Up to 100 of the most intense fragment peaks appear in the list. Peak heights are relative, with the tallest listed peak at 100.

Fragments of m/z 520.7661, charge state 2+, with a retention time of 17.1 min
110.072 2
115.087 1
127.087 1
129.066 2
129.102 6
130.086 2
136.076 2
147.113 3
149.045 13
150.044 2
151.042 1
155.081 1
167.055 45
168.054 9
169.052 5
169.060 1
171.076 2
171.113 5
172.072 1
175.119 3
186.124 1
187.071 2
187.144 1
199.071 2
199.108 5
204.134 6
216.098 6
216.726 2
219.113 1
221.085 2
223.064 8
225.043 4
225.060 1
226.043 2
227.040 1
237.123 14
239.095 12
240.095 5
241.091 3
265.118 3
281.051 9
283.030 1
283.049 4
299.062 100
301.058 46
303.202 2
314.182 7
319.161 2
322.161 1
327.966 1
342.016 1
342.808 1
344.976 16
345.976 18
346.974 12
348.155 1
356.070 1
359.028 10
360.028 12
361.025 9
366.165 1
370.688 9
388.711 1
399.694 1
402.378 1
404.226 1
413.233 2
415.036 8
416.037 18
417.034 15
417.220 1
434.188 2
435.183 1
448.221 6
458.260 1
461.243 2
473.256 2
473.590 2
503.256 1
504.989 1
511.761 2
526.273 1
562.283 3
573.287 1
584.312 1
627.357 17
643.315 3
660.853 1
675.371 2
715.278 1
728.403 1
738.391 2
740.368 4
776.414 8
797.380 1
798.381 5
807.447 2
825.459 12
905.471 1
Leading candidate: TYTLKDDGK - very likely
PTMs: none | Molecular formula: C45H73N11O17 | Theoretical neutral mass: 1039.5186 Da | Precursor mass error: -0.9 ppm | Share of listed intensity explained: 10% | Backbone bonds with an ion: 7 of 8 | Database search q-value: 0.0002 | Protein's organism: Phaffia rhodozyma | Precursor neutral mass: 1039.518 Da | Order not shown by the fragments: T1-Y2
Interpreted peaks: 147.113 (y1), 204.134 (y2), 319.161 (y3), 434.188 (y4), 562.283 (y5), 675.371 (y6), 776.414 (y7), 388.711 (y7^2+), 265.118 (b2), 366.165 (b3), 129.102 (y1-H2O), 130.086 (y1-NH3), 186.124 (y2-H2O), 348.155 (b3-H2O), 461.243 (b4-H2O), 237.123 (a2), 511.761 (precursor-H2O^2+), 136.076 (imm Y)

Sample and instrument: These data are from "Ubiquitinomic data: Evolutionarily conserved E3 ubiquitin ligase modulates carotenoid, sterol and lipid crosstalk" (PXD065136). The biological source of the sample is Phaffia rhodozyma. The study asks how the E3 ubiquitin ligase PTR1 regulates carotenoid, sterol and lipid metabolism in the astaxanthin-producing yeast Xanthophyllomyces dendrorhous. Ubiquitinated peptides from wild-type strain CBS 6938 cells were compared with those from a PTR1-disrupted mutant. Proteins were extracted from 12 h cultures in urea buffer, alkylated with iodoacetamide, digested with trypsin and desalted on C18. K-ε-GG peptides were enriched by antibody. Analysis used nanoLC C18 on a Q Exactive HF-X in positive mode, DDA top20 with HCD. Experimental condition: strain: CBS 6938; genotype: wild type; material: cells; time: 12 h culture; extract: K-ε-GG ubiquitin remnant peptide enrichment. Protein digestion was performed with trypsin. Spectra were acquired by HCD fragmentation; the instrument was Q Exactive HF-X.